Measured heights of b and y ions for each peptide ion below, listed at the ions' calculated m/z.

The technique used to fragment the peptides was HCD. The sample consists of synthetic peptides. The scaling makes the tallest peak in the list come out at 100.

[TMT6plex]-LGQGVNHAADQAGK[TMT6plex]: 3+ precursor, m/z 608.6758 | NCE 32
343.2543 <4> "b1"
376.2757 <6> "y1"
400.2757 <2> "b2"
433.2972 <50> "y2"
445.2507 <4> "y7++"
468.2667 <100> "b7++"
503.7852 <81> "b8++"
504.3343 <31> "y3"
513.7802 <14> "y8++"
528.3343 <4> "b3"
539.3038 <41> "b9++"
570.8016 <5> "y9++"
585.3558 <10> "b4"
596.8173 <65> "b10++"
632.3929 <36> "y4"
648.8466 <1> "y11++"
660.8466 <27> "b11++"
684.4242 <16> "b5"
696.3651 <16> "b12++"
724.8758 <2> "b13++"
741.3865 <3> "y13++"
747.4199 <35> "y5"
798.4671 <51> "b6"
818.4570 <54> "y6"
889.4941 <22> "y7"
935.5260 <4> "b7"
1026.5530 <1> "y8"
1192.6272 <1> "b10"

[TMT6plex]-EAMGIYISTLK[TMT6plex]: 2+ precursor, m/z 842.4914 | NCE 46
359.2128 <87> "b1"
376.2757 <32> "y1"
430.2499 <66> "b2"
489.3598 <13> "y2"
561.2904 <41> "b3"
590.4075 <6> "y3"
618.3119 <100> "b4"
677.4395 <11> "y4"
731.3959 <38> "b5"
790.5236 <3> "y5"
894.4592 <18> "b6"
953.5869 <2> "y6"
1007.5433 <4> "b7"
1094.5753 <1> "b8"

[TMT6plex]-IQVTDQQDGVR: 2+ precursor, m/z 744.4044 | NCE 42
175.1190 <37> "y1"
274.1874 <3> "y2"
331.2088 <100> "y3"
343.2543 <30> "b1"
446.2358 <6> "y4"
471.3128 <39> "b2"
570.3813 <15> "b3"
574.2944 <3> "y5"
671.4290 <8> "b4"
702.3529 <29> "y6"
786.4559 <19> "b5"
817.3799 <2> "y7"
914.5145 <4> "b6"
918.4276 <4> "y8"
1017.4960 <3> "y9"
1145.5546 <3> "y10"
1157.6000 <2> "b8"
1313.6898 <1> "b10"

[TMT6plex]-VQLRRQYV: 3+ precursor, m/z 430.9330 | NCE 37
329.2386 <64> "b1"
363.7448 <46> "b4++"
457.2972 <100> "b2"
481.7802 <18> "y7++"
565.3093 <65> "y4"
570.3813 <25> "b3"
834.4944 <6> "y6"
962.5530 <5> "y7"

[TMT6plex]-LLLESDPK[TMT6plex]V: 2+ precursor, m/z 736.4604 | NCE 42
343.2543 <46> "b1"
456.3383 <34> "b2"
475.3441 <7> "y2"
569.4224 <14> "b3"
572.3969 <100> "y3"
677.9210 <2> "b8++"
687.4238 <4> "y4"
698.4650 <12> "b4"
774.4559 <3> "y5"
785.4970 <4> "b5"
900.5240 <28> "b6"
903.4985 <3> "y6"
1016.5825 <2> "y7"
1129.6666 <2> "y8"

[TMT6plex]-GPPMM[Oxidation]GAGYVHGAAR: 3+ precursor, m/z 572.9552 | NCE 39
175.1190 <44> "y1"
246.1561 <4> "y2"
256.1404 <47> "y5++"
287.1917 <52> "b1"
305.6746 <13> "y6++"
317.1932 <5> "y3"
374.2146 <63> "y4"
384.2444 <47> "b2"
387.2063 <3> "y7++"
415.7170 <9> "y8++"
451.2356 <8> "y9++"
479.7463 <5> "y10++"
511.2736 <85> "y5"
610.3420 <41> "y6"
612.3377 <100> "b4"
715.8370 <2> "y14++"
759.3731 <6> "b5"
773.4053 <16> "y7"
816.3945 <10> "b6"
830.4268 <48> "y8"
887.4316 <5> "b7"
901.4639 <9> "y9"
944.4531 <12> "b8"
958.4854 <25> "y10"
1107.5165 <4> "b9"

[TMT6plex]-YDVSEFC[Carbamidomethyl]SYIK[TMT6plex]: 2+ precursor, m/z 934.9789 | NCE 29
376.2757 <100> "y1"
393.2336 <31> "b1"
489.3598 <27> "y2"
508.2605 <96> "b2"
607.3289 <28> "b3"
652.4232 <15> "y3"
694.3609 <13> "b4"
739.4551 <22> "y4"
823.4035 <38> "b5"
899.4858 <26> "y5"
970.4719 <19> "b6"
1046.5542 <23> "y6"
1130.5026 <9> "b7"
1175.5968 <10> "y7"
1217.5345 <9> "b8"
1262.6288 <24> "y8"
1361.6973 <25> "y9"
1380.5979 <8> "b9"
1476.7242 <7> "y10"
1493.6820 <13> "b10"

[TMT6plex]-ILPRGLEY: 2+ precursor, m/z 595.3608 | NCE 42
182.0812 <15> "y1"
311.1237 <2> "y2"
343.2543 <58> "b1"
355.2498 <17> "b4++"
383.7605 <5> "b5++"
440.3025 <3> "b6++"
456.3383 <100> "b2"
504.8238 <10> "b7++"
553.3911 <3> "b3"
637.3304 <4> "y5"
734.3832 <31> "y6"
847.4672 <27> "y7"

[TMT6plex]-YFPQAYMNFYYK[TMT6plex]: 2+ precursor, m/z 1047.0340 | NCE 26
376.2757 <17> "y1"
393.2336 <32> "b1"
539.3391 <14> "y2"
540.3019 <78> "b2"
702.4024 <13> "y3"
765.4133 <11> "b4"
777.3867 <16> "y10++"
836.4504 <16> "b5"
849.4708 <7> "y4"
850.9208 <37> "y11++"
963.5137 <14> "y5"
999.5137 <16> "b6"
1094.5542 <20> "y6"
1130.5542 <10> "b7"
1244.5972 <11> "b8"
1257.6176 <22> "y7"
1328.6547 <14> "y8"
1391.6655 <10> "b9"
1456.7133 <8> "y9"
1553.7660 <100> "y10"
1554.7289 <43> "b10"
1700.8345 <26> "y11"
1717.7922 <9> "b11"

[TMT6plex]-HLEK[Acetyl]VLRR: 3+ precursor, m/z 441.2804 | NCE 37
175.1190 <100> "y1"
184.1182 <8> "b1++"
240.6602 <4> "b2++"
272.1899 <4> "y4++"
305.1815 <6> "b3++"
331.2201 <3> "y2"
357.2427 <24> "y5++"
367.2291 <71> "b1"
390.2343 <31> "b4++"
421.7640 <7> "y6++"
439.7685 <3> "b5++"
444.3041 <7> "y3"
478.3060 <15> "y7++"
480.3132 <27> "b2"
543.3726 <5> "y4"
574.3611 <20> "b7++"
609.3558 <29> "b3"
713.4781 <4> "y5"
779.4613 <12> "b4"
842.5207 <5> "y6"
878.5297 <4> "b5"
991.6138 <4> "b6"

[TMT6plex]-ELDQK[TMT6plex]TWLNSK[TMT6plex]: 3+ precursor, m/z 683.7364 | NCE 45
359.2128 <74> "b1"
376.2757 <23> "y1"
463.3078 <32> "y2"
472.2969 <22> "b2"
536.8238 <11> "b5++"
577.3507 <35> "y3"
587.3238 <100> "b3"
667.9135 <3> "y7++"
680.3873 <5> "b7++"
690.4348 <24> "y4"
715.3824 <23> "b4"
731.9427 <2> "y8++"
876.5141 <13> "y5"
977.5618 <10> "y6"
1072.6403 <3> "b5"
1173.6880 <3> "b6"

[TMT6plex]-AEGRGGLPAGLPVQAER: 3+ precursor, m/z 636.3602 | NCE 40
175.1190 <100> "y1"
301.2073 <11> "b1"
301.6665 <1> "y5++"
304.1616 <5> "y2"
322.1899 <10> "b4++"
350.1928 <9> "y6++"
350.7006 <2> "b5++"
375.1987 <10> "y3"
379.2113 <10> "b6++"
430.2499 <15> "b2"
435.7534 <9> "b7++"
484.2798 <7> "b8++"
487.2714 <4> "b3"
503.2572 <18> "y4"
519.2905 <4> "y10++"
519.7983 <9> "b9++"
548.3090 <69> "b10++"
602.3256 <15> "y5"
604.8511 <77> "b11++"
643.3725 <3> "b4"
653.3774 <18> "b12++"
699.3784 <92> "y6"
700.3940 <26> "b5"
702.9117 <21> "b13++"
710.9046 <2> "y14++"
739.4153 <22> "y15++"
757.4154 <5> "b6"
766.9410 <14> "b14++"
802.4595 <5> "b15++"
803.9366 <4> "y16++"
812.4625 <9> "y7"
866.9808 <13> "b16++"
869.4839 <28> "y8"
870.4995 <16> "b7"
940.5211 <23> "y9"
1037.5739 <57> "y10"
1038.5894 <28> "b9"
1095.6108 <18> "b10"
1150.6578 <3> "y11"
1207.6793 <5> "y12"
1208.6949 <14> "b11"
1264.7008 <11> "y13"
1404.8160 <3> "b13"